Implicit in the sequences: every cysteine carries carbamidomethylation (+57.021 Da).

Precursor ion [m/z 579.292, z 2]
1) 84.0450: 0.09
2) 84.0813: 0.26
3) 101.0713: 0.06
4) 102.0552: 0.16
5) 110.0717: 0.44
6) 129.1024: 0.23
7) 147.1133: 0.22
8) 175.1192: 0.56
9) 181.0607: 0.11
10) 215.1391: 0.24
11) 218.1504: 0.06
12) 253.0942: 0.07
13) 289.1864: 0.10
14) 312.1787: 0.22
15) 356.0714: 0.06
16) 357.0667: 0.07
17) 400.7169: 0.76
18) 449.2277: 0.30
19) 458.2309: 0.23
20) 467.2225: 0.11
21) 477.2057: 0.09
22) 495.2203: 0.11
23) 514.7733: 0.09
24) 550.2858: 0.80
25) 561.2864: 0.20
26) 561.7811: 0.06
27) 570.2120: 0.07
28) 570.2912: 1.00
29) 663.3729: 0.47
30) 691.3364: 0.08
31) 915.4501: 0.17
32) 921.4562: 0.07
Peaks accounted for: 175.1192 -> y1; 312.1787 -> y2; 550.2858 -> y4; 663.3729 -> y5; 400.7169 -> y6^2; 915.4501 -> y7; 458.2309 -> y7^2; 514.7733 -> y8^2; 495.2203 -> b4; 449.2277 -> y7-18^2; 477.2057 -> b4-18; 691.3364 -> b6-18; 102.0552 -> a1; 215.1391 -> a2; 467.2225 -> a4; 570.2912 -> precursor-18^2; 253.0942 -> int. DH; 84.0450 -> imm. E-18; 110.0717 -> imm. H
Call: ELDHITHHR - 0.99
Mods: none | Molecular formula: C49H76N18O15 | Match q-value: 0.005 | Stretches of unproven order: T6-H7

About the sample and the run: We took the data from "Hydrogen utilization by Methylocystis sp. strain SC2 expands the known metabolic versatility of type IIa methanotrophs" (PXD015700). Source species: Methylocystis hydrogenophila. Sample conditions: strain: SC2; material: cells. Digestion of the proteins employed trypsin. The instrument was Q Exactive.